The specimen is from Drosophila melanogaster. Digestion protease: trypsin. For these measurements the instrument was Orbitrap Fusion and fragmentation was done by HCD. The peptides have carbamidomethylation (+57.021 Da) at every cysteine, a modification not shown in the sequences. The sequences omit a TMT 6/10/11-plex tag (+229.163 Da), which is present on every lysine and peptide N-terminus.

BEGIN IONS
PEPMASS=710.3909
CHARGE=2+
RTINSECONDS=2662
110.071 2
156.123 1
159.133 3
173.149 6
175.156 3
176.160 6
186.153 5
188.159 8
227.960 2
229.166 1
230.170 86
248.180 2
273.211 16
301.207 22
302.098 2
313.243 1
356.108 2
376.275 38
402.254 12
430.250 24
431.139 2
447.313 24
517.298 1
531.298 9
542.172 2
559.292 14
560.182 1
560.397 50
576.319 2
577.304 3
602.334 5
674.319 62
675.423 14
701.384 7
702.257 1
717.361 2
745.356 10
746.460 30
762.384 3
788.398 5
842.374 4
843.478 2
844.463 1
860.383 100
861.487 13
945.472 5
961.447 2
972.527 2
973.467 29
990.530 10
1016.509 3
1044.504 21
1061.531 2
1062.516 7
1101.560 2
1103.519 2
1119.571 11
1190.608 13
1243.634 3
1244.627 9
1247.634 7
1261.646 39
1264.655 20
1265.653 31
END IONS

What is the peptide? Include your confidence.
AEEDADLAK
Chance of being right: 99%

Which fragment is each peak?
376.275 is y1; 447.313 is y2; 560.397 is y3; 675.423 is y4; 746.460 is y5; 861.487 is y6; 990.530 is y7; 1119.571 is y8; 301.207 is b1; 430.250 is b2; 559.292 is b3; 674.319 is b4; 745.356 is b5; 860.383 is b6; 973.467 is b7; 1044.504 is b8; 843.478 is y6-H2O; 844.463 is y6-NH3; 972.527 is y7-H2O; 1101.560 is y8-H2O; 842.374 is b6-H2O; 273.211 is a1; 402.254 is a2; 531.298 is a3; 717.361 is a5; 945.472 is a7; 1016.509 is a8; 701.384 is p-H2O^2+; 302.098 is int(DAD); 431.139 is int(EDAD); 230.170 is whole tag

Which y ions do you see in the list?
y1, y2, y3, y4, y5, y6, y7 and y8.